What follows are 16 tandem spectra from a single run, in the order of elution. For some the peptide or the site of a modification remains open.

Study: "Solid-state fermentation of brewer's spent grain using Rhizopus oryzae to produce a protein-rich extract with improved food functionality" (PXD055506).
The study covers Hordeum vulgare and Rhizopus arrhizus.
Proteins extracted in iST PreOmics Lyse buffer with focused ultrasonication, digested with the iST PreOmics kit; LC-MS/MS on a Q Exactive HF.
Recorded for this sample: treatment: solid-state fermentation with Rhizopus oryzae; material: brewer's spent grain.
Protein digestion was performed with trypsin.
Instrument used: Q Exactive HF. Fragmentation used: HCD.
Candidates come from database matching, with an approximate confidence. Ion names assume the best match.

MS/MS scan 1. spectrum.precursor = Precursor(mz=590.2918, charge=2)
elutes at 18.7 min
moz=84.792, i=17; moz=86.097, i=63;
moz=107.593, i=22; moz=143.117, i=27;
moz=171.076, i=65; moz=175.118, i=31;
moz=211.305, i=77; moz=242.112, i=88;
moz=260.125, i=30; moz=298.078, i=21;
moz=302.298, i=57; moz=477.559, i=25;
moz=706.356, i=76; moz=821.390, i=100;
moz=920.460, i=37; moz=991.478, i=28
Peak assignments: y8 at 821.390, b3-H2O at 242.112, y7 at 706.356, b2-H2O at 171.076, y9 at 920.460, y1 at 175.118, b3 at 260.125, y10 at 991.478
ID: STAVDGGFAAQR (prob. 90%)
Mods: none | Bond coverage: 5 of 11 | Measured neutral mass: 1178.569 Da | Residues whose order the peaks leave open: S1-T2, G6-Q11

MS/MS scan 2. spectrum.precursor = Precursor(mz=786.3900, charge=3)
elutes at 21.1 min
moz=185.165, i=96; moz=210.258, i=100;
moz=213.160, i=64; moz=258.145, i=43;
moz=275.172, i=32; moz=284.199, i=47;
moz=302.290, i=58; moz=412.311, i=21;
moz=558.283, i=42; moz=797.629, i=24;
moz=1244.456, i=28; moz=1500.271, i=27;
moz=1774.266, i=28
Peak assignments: a2 at 185.165, b2 at 213.160, b3 at 284.199, y2-NH3 at 258.145, y5 at 558.283, y2 at 275.172
ID: VIAVVESDRPDM[Oxidation]TGPNTPADQK as its M+1 isotope (prob. 60%); something unlisted (prob. 40%)
Measured neutral mass: 2356.148 Da (M+1 peak)

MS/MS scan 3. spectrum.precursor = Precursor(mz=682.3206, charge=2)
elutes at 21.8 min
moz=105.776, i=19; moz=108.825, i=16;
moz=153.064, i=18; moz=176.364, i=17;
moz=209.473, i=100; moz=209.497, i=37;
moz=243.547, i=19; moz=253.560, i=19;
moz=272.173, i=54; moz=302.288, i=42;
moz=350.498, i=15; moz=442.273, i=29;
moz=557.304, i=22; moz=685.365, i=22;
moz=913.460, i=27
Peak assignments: y2 at 272.173, y4 at 442.273, y8 at 913.460, y5 at 557.304, y6 at 685.365
ID: M[Oxidation]SSQDLQDAVPR as its M+1 isotope (prob. 90%)
Mods: oxidation on M1 | Bond coverage: 5 of 11 | Measured neutral mass: 1362.627 Da (M+1 peak) | Residues whose order the peaks leave open: M1-Q4, D5-L6, A9-V10, P11-R12

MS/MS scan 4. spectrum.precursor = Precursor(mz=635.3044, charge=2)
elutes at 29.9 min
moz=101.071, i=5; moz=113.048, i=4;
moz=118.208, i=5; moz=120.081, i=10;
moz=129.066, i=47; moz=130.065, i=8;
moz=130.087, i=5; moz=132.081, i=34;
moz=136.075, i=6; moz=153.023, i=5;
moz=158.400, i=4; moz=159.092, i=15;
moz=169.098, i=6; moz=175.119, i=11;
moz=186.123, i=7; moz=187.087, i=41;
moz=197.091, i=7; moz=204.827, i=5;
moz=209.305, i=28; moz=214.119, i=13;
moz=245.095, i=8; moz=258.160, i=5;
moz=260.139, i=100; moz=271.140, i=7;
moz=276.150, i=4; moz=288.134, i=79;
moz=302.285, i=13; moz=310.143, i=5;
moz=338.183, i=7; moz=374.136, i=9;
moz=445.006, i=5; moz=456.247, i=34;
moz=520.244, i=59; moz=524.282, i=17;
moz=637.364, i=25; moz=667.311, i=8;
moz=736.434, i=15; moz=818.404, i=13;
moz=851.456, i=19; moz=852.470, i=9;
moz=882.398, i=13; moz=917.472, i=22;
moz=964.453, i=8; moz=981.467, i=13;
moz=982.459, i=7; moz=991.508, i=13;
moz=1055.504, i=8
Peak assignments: a2 at 260.139, b2 at 288.134, y4 at 520.244, y4-CH4SO at 456.247, y8-CH4SO at 917.472, imm(W) at 159.092, y8 at 981.467, y7-CH4SO at 818.404, y7 at 882.398, imm(F) at 120.081, internal-PM[Oxidation]E at 374.136, y5 at 667.311, y8-NH3 at 964.453, y1-NH3 at 130.087, y2 at 276.150
ID: TWVNTFPM[Oxidation]EK as its M+1 isotope (prob. 99%)
Mods: oxidation on M8 | Bond coverage: 5 of 9 | Measured neutral mass: 1268.594 Da (M+1 peak) | Residues whose order the peaks leave open: T1-W2, N4-T5, P7-M8, E9-K10

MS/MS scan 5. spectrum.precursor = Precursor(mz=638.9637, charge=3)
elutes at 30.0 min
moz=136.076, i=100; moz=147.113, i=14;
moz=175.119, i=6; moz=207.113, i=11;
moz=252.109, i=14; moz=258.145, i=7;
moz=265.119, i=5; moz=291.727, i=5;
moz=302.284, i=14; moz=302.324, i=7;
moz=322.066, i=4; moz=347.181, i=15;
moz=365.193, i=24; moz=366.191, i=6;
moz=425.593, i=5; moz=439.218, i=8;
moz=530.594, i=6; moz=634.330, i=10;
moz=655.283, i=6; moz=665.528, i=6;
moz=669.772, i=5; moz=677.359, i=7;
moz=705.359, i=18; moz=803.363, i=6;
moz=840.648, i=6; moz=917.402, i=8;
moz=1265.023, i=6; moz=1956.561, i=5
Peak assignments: imm(Y) at 136.076, b3 at 365.193, b7 at 705.359, b3-H2O at 347.181, y1 at 147.113, b2 at 252.109, b6 at 634.330, y3 at 439.218, y2-H2O at 258.145
ID: HNIPTAAYENFTDYEK as its M+2 isotope (prob. 90%)
Mods: none | Bond coverage: 6 of 15 | Measured neutral mass: 1913.869 Da (M+2 peak) | Residues whose order the peaks leave open: H1-N2, P4-A6, Y8-D13, Y14-E15

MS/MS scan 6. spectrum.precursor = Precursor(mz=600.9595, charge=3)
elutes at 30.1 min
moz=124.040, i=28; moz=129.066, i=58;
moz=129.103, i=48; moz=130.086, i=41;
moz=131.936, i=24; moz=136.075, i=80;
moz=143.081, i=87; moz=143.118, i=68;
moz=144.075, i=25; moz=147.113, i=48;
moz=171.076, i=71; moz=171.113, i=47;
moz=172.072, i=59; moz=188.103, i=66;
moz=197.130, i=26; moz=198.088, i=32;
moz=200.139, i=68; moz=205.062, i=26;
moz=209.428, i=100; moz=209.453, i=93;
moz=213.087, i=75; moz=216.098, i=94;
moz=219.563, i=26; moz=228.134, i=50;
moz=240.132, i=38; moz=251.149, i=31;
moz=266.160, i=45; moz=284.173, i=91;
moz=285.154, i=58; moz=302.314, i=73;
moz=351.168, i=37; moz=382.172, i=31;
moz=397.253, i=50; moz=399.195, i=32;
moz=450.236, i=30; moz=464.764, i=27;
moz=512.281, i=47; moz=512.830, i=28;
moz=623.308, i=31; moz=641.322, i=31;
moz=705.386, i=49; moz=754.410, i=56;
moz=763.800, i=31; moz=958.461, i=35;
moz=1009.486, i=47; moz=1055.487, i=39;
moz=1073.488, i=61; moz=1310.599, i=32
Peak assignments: b2 at 216.098, y2 at 284.173, a2 at 188.103, y9 at 1073.488, internal-NGL at 285.154, y6 at 754.410, y3 at 397.253, y1-H2O at 129.103, y1 at 147.113, y4 at 512.281, y9-CH4SO at 1009.486, y2-H2O at 266.160, y1-NH3 at 130.086, y9-H2O at 1055.487, y8 at 958.461, internal-NGLN at 399.195, b2-H2O at 198.088, y5 at 641.322, y5-H2O at 623.308
ID: NTNGLNIDGM[Oxidation]LEDLHK as its M+1 isotope (prob. 99%)
Mods: oxidation on M10 | Bond coverage: 9 of 15 | Measured neutral mass: 1799.857 Da (M+1 peak) | Residues whose order the peaks leave open: N1-T2, N3-I7, G9-M10

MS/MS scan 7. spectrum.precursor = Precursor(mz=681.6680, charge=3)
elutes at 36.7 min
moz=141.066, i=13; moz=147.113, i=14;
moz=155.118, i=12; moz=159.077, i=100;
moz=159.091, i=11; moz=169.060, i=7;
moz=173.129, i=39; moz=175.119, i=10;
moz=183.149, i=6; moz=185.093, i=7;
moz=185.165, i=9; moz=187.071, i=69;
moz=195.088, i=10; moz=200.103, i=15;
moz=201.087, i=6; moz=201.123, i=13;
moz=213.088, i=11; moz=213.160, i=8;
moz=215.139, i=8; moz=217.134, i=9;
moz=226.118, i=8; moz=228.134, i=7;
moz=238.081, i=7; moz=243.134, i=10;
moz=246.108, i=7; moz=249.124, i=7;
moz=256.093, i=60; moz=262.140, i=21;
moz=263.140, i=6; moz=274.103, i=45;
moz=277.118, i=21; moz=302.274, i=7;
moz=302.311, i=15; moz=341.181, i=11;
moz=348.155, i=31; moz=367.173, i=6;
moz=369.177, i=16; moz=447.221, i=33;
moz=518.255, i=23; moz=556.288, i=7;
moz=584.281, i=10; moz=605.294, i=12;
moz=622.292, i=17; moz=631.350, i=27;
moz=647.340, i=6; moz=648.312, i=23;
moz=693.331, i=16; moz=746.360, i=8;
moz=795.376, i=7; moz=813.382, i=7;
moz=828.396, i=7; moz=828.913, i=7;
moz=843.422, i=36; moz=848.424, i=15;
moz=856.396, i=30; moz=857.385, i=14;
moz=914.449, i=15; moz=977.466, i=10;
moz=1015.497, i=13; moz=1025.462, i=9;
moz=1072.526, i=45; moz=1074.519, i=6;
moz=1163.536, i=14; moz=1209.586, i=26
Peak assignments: a2 at 159.077, b2 at 187.071, b3-H2O at 256.093, b3 at 274.103, y11 at 1072.526, internal-SI-CO at 173.129, y8 at 843.422, y4 at 447.221, internal-FEA at 348.155, y6 at 631.350, y12 at 1209.586, y5 at 518.255, internal-FE at 277.118, y2 at 262.140, b4-H2O at 369.177, y9 at 914.449, y1 at 147.113, internal-SI at 201.123, y10 at 1015.497, y12^2+ at 605.294, internal-PD at 213.088, internal-HG at 195.088, y7 at 746.360, internal-PD-CO at 185.093, internal-FE-CO at 249.124, a3 at 246.108, b2-H2O at 169.060, y16^2+ at 828.396, internal-HGTA at 367.173, internal-EA at 201.087
ID: DASIFEAVHGTAPDIAGQDK as its M+1 isotope (prob. 99%)
Mods: none | Bond coverage: 14 of 19 | Measured neutral mass: 2041.982 Da (M+1 peak) | Residues whose order the peaks leave open: D1-A2, F5-V8, G17-Q18

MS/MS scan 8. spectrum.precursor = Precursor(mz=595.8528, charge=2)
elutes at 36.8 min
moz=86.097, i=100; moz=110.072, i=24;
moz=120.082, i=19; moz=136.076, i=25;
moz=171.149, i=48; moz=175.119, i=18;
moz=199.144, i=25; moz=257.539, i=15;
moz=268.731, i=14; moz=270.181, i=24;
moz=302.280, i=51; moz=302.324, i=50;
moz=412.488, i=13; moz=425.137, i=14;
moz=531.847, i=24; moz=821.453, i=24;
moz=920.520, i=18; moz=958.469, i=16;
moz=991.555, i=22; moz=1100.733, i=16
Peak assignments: imm(L/I) at 86.097, a2 at 171.149, b2 at 199.144, y7 at 821.453, b3 at 270.181, y9 at 991.555, imm(F) at 120.082, y8 at 920.520, y1 at 175.119
ID: VVAVGTIFVER as its M+1 isotope (prob. 85%); something unlisted (prob. 15%)
Mods: none | Bond coverage: 4 of 10 | Taxon: Rhizopus oryzae | Measured neutral mass: 1189.691 Da (M+1 peak) | Residues whose order the peaks leave open: G5-E10

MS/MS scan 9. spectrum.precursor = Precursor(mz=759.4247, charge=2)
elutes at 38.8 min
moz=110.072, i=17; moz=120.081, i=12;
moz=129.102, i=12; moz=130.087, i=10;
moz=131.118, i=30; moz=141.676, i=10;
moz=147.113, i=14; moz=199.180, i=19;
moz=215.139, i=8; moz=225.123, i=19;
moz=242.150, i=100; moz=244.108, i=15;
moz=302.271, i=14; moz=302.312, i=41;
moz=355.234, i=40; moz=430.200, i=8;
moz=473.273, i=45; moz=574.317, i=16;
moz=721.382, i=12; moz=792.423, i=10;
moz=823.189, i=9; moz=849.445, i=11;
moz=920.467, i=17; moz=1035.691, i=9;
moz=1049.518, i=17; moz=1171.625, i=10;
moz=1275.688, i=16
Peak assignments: b2 at 242.150, y5 at 473.273, b3 at 355.234, b2-NH3 at 225.123, y10 at 920.467, y11 at 1049.518, y6 at 574.317, y13 at 1275.688, y1 at 147.113, y1-H2O at 129.102, y7 at 721.382, imm(F) at 120.081, y9 at 849.445, y1-NH3 at 130.087, y8 at 792.423
ID: IQLIEAGAFTPTAGK as its M+1 isotope (prob. 99%)
Mods: none | Bond coverage: 10 of 14 | Taxon: Rhizopus oryzae | Measured neutral mass: 1516.835 Da (M+1 peak) | Residues whose order the peaks leave open: I1-Q2, P11-G14

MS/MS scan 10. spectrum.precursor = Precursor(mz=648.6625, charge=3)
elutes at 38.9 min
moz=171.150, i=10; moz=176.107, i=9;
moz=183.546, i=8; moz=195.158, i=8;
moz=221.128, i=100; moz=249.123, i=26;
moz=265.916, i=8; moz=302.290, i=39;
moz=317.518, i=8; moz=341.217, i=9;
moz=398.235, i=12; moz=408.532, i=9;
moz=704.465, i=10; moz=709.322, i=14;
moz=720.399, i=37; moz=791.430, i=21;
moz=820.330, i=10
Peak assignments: a2 at 221.128, y7 at 720.399, b2 at 249.123, y8 at 791.430, y4 at 398.235, y3 at 341.217
ID: TFEYDFIHVAPPQGPPK as its M+1 isotope (prob. 90%)
Mods: none | Bond coverage: 5 of 16 | Measured neutral mass: 1942.966 Da (M+1 peak) | Residues whose order the peaks leave open: T1-F2, E3-V9, P11-Q13, P15-K17

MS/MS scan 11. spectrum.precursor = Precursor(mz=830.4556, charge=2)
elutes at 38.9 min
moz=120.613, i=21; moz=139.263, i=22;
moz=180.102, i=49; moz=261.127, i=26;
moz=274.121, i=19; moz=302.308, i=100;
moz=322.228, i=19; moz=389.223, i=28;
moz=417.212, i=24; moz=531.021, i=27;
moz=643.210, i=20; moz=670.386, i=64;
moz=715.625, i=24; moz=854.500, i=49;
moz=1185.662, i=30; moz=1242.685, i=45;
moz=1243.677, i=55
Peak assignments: y6 at 670.386, y8 at 854.500, y12 at 1242.685, y11 at 1185.662, a4 at 389.223, b2 at 261.127, b4 at 417.212
ID: IM[Oxidation]GVGPAYAIPVAVER as its M+1 isotope (prob. 90%)
Mods: oxidation on M2 | Bond coverage: 5 of 15 | Measured neutral mass: 1658.897 Da (M+1 peak) | Residues whose order the peaks leave open: I1-M2, G3-V4, P6-Y8, A9-I10, P11-R16

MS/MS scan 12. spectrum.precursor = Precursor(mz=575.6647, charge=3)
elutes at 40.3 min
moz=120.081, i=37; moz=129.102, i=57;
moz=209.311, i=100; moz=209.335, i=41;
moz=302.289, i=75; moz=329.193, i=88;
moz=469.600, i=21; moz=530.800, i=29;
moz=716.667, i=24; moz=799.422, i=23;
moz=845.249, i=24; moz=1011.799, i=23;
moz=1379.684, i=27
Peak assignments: y3 at 329.193, imm(F) at 120.081, y7 at 799.422
ID: KIPPFITQELIDGPR as its M+1 isotope (prob. 60%); something unlisted (prob. 40%)
Measured neutral mass: 1723.972 Da (M+1 peak)

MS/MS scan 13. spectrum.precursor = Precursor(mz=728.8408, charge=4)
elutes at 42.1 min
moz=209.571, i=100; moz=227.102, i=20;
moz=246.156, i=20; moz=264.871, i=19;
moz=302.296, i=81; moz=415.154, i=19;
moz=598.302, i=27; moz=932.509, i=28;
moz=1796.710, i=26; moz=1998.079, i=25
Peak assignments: b8 at 932.509, y5 at 598.302, y2 at 246.156
ID: KPEILFFGPDEGTAEYM[Oxidation]DWASQHAR as its M+1 isotope (prob. 60%); something unlisted (prob. 40%)
Measured neutral mass: 2911.334 Da (M+1 peak)

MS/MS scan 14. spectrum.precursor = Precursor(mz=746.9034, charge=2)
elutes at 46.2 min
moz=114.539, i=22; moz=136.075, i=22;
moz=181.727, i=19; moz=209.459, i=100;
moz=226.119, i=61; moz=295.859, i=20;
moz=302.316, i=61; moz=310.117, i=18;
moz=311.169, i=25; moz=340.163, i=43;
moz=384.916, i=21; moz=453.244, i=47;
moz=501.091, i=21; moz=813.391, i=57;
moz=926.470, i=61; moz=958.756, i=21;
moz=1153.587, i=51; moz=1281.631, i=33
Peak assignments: y7 at 926.470, y6 at 813.391, y9 at 1153.587, b4 at 453.244, internal-PQN at 340.163, imm(Y) at 136.075
ID: IPQNILAEFYQR as its M+1 isotope (prob. 90%)
Mods: none | Bond coverage: 4 of 11 | Taxon: Rhizopus oryzae | Measured neutral mass: 1491.792 Da (M+1 peak) | Residues whose order the peaks leave open: I1-Q3, A7-R12

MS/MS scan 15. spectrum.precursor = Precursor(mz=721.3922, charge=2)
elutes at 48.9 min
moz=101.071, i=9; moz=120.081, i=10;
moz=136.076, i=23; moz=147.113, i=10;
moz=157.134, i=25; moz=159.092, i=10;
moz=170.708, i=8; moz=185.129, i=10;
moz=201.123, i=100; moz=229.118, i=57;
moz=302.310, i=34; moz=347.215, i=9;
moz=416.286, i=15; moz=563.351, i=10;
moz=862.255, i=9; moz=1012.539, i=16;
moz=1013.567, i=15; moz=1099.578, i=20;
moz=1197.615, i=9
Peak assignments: a2 at 201.123, b2 at 229.118, imm(Y) at 136.076, y10 at 1099.578, y9 at 1012.539, y4 at 416.286, y5 at 563.351, y1 at 147.113, imm(F) at 120.081, imm(Q) at 101.071
ID: DILSYQSAFGVIK as its M+1 isotope (prob. 99%)
Mods: none | Bond coverage: 6 of 12 | Measured neutral mass: 1440.770 Da (M+1 peak) | Residues whose order the peaks leave open: D1-I2, Y5-A8, G10-I12

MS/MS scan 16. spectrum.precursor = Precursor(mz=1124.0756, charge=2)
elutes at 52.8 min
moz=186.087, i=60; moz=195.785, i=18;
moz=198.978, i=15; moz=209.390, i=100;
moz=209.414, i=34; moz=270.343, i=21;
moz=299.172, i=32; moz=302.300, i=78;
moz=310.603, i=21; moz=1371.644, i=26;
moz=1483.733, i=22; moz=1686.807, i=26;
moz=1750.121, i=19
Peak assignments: b2 at 186.087, b3 at 299.172, y12 at 1483.733
ID: ANLVYTTLGTEQEYFLIDR as its M+1 isotope (prob. 60%); something unlisted (prob. 40%)
Measured neutral mass: 2246.137 Da (M+1 peak)